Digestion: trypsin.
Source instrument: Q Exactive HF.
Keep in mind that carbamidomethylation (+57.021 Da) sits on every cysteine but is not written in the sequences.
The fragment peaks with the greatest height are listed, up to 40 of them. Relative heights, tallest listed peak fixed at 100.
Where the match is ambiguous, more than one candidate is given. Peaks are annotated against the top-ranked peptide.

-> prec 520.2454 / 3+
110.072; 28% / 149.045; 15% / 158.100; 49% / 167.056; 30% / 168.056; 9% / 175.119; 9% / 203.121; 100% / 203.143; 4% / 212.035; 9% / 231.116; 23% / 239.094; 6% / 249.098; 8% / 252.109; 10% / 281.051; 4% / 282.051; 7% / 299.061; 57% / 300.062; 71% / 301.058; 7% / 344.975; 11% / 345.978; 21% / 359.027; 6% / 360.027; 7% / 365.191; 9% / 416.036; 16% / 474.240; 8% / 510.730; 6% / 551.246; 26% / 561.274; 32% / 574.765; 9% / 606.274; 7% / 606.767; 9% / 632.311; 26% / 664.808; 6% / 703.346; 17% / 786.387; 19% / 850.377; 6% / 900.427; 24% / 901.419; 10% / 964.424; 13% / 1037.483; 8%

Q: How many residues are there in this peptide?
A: Its length is 14 residues.

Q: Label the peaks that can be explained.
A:
ion	m/z
y1	175.119
y4	474.240
y5	561.274
y6	632.311
y7	703.346
y8	850.377
y9	964.424
y10(2+)	551.246
y12(2+)	664.808
b2	231.116
y8-64	786.387
y9-64	900.427
y10-64	1037.483
y11-18(2+)	606.274
a2	203.121
int. HN	252.109
int. VQH	365.191
imm. H	110.072
y11-18(2+) isotope	606.767
y9-64 isotope	901.419

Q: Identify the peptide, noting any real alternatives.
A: MVVQHNM[Oxidation]AASNANR
Est. probability: 99%
Competing matches: none in contention